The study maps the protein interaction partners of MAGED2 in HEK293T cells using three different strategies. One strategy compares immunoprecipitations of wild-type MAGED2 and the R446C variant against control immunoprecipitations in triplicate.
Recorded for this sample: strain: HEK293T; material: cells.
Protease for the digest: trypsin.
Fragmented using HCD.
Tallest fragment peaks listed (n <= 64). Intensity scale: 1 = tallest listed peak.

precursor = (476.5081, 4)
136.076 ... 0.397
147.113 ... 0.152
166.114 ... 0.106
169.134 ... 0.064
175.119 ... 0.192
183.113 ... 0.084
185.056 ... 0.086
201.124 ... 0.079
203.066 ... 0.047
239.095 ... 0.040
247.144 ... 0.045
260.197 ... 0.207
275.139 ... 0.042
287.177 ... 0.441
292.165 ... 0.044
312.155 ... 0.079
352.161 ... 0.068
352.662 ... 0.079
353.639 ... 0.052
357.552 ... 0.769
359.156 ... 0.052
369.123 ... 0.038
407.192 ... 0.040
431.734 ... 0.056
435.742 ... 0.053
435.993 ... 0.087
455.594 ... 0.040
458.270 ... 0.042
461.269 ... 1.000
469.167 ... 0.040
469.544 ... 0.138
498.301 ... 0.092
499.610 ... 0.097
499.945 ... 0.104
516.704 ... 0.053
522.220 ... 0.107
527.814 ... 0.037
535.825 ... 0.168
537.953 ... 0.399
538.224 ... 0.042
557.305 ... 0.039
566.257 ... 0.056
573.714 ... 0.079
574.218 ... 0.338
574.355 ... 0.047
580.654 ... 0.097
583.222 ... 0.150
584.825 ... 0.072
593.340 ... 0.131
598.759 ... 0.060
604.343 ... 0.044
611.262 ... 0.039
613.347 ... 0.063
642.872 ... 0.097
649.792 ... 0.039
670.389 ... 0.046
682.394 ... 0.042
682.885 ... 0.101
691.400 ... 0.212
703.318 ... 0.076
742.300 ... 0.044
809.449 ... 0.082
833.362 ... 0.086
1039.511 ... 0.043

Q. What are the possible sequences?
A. YKDDPVDLRLDIERR 99%

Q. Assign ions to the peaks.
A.
  136.076 imm(Y)
  166.114 y2 2+
  175.119 y1
  275.139 b2-NH3
  287.177 y4 2+
  292.165 b2
  312.155 int(DPV)
  357.552 y8 3+
  359.156 int(KDD)
  407.192 b3
  435.742 y14 4+
  435.993 y14 4+ isotope
  461.269 y11 3+
  498.301 int(DLRL)
  499.610 y12 3+
  499.945 y12 3+ isotope
  522.220 b4
  535.825 y8 2+
  537.953 y13 3+
  580.654 y14 3+
  584.825 y9-NH3 2+
  593.340 y9 2+
  642.872 y10 2+
  682.394 y11-H2O 2+
  682.885 y11-NH3 2+
  691.400 y11 2+
  833.362 b7